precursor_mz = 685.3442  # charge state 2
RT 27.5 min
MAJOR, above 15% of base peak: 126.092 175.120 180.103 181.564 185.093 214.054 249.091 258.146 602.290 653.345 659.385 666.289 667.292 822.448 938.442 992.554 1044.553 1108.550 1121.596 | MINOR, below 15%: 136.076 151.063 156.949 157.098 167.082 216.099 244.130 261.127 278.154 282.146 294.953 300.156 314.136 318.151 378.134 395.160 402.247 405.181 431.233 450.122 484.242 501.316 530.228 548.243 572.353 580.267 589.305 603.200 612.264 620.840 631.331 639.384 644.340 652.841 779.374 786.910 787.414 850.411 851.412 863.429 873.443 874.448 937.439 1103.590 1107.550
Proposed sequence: TM[+15.9949]EK[+42.0106]YSK[+42.0106]NIR
Reliability: 90%
Modified residues: oxidation on M2, acetylation on K4 and acetylation on K7 | Formula: C58H96N16O20S | Theoretical neutral mass: 1368.6708 Da | Mass error: +2.3 ppm | Matched intensity: 44% | Bonds covered: 7 of 9 | Protein match: Replication factor C subunit 5 (RFC5, P38251) | Residues: 157-166
Peak annotations: 126.092 is imm(K(ac)-NH3), 136.076 is imm(Y), 175.120 is y1, 185.093 is b2-CH4SO, 249.091 is b2, 314.136 is b3-CH4SO, 378.134 is b3, 402.247 is y3, 484.242 is b4-CH4SO, 530.228 is b4-H2O, 548.243 is b4, 572.353 is y4, 653.345 is prec-CH4SO^2, 659.385 is y5, 822.448 is y6, 992.554 is y7, 1103.590 is y8-H2O, 1121.596 is y8

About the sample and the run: The sample comes from Saccharomyces cerevisiae. Bead-beating lysis, reduction/alkylation, LysC digestion (or Sulfo-NHS acetylation plus trypsin for Lys variants), C18 stage-tip desalting; C18 nanoLC 95-min gradient, Orbitrap Eclipse data-dependent HCD MS/MS. The sample: material: cells; medium: medium lacking leucine and uracil. Digestion of the proteins employed trypsin. Acquired on Orbitrap Eclipse with HCD.